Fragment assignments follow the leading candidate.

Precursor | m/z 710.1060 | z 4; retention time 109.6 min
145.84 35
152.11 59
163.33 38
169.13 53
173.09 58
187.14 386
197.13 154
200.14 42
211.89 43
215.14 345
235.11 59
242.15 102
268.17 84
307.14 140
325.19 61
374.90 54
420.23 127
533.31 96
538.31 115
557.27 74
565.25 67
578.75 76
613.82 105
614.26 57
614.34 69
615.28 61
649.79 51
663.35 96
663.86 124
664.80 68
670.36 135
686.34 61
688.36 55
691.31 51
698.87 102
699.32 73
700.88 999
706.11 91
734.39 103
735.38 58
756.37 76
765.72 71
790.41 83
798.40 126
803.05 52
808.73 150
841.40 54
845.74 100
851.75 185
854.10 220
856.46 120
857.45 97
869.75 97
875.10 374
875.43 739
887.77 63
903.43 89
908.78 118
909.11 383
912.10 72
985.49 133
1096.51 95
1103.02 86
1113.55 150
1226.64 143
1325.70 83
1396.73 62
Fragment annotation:
m/z 307.14: y2
m/z 420.23: y3
m/z 533.31: y4
m/z 670.36: y5
m/z 856.46: y6
m/z 985.49: y7
m/z 1113.55: y8
m/z 557.27: y8++
m/z 1226.64: y9
m/z 613.82: y9++
m/z 1325.70: y10
m/z 663.35: y10++
m/z 1396.73: y11
m/z 698.87: y11++
m/z 734.39: y12++
m/z 875.10: y22+++
m/z 908.78: y23+++
m/z 215.14: b2
m/z 565.25: b10++
m/z 1096.51: y8-NH3
m/z 197.13: b2-H2O
m/z 268.17: b3-H2O
m/z 187.14: a2
m/z 242.15: AAV internal
m/z 663.86: y10++ isotope
m/z 875.43: y22+++ isotope
Best hit: LTAEETEHM[Oxidation]ALQAAVLQEWHILC[Carbamidomethyl]K (98%)
Mods: oxidation on M9 and carbamidomethylation on C23; Elemental formula: C124H197N33O39S2; Calculated monoisotopic mass: 2836.3888 Da; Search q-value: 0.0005; Observed mass: 2836.395 Da; Order taken from the database: A3-A10, L11-Q12, C23-K24

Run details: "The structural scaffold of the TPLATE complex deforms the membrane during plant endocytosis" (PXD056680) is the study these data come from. The sample comes from Arabidopsis thaliana. Protein cleavage by trypsin.